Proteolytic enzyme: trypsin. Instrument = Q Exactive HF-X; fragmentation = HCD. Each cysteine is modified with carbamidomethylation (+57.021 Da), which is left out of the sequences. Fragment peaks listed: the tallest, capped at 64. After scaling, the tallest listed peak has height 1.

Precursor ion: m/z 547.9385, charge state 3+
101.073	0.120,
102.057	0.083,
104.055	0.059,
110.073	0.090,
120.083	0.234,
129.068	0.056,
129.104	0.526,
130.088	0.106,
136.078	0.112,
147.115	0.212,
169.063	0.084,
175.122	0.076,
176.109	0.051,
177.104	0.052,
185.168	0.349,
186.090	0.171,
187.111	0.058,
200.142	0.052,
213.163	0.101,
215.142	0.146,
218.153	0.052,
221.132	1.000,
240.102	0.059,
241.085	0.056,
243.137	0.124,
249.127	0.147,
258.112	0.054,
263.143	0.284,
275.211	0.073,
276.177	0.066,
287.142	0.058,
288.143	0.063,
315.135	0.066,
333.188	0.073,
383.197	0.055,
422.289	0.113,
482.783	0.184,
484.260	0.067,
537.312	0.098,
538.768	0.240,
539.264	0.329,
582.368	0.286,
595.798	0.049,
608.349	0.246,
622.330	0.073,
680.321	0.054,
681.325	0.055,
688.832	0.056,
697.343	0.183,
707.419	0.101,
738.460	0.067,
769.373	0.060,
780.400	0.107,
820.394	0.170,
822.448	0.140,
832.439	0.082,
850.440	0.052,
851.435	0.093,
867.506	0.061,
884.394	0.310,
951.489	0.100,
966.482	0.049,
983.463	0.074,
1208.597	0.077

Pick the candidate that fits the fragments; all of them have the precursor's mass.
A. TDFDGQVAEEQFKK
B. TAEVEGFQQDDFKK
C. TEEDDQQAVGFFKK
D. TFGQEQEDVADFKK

Choice D, TFGQEQEDVADFKK. Matched b and y ions per candidate: 2 for A, 4 for B, 2 for C and 10 for D.

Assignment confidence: high
Peak identities: 147.115 y1, 275.211 y2, 537.312 y4, 608.349 y5, 707.419 y6, 822.448 y7, 951.489 y8, 1208.597 y10, 697.343 y12^2, 249.127 b2, 129.104 y1-H2O, 130.088 y1-NH3, 595.798 y10-H2O^2, 688.832 y12-NH3^2, 221.132 a2, 315.135 int. GQE, 101.073 imm. Q, 102.057 imm. E, 120.083 imm. F